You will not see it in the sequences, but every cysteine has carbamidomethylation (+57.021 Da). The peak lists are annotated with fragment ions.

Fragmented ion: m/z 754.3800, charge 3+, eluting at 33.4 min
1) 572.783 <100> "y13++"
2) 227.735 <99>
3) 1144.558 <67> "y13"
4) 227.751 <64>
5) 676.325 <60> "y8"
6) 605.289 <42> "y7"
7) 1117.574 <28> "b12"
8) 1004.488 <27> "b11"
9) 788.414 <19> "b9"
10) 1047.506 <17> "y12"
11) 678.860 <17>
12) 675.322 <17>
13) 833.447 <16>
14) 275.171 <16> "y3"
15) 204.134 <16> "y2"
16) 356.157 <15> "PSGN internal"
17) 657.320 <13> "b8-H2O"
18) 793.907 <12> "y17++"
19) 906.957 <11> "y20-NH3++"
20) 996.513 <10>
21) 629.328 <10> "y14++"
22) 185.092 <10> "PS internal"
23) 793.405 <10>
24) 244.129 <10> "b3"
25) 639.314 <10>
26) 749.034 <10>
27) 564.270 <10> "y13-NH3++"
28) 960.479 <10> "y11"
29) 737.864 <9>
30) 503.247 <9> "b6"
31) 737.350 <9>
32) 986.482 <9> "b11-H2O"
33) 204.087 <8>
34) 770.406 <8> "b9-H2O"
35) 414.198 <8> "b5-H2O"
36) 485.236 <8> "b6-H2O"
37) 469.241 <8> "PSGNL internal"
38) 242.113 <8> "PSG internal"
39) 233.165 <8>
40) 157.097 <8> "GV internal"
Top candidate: SGVSTATAITDIPSGNLAGSGEAGK - 99%
Molecular formula: C93H157N27O38
Calculated mass: 2260.1183 Da
Mass error: -0.0 ppm
Intensity explained: 66%
Bonds covered: 12 of 24
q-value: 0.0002
Precursor neutral mass: 2260.118 Da

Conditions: Digestion: trypsin. Ion dissociation was performed by HCD.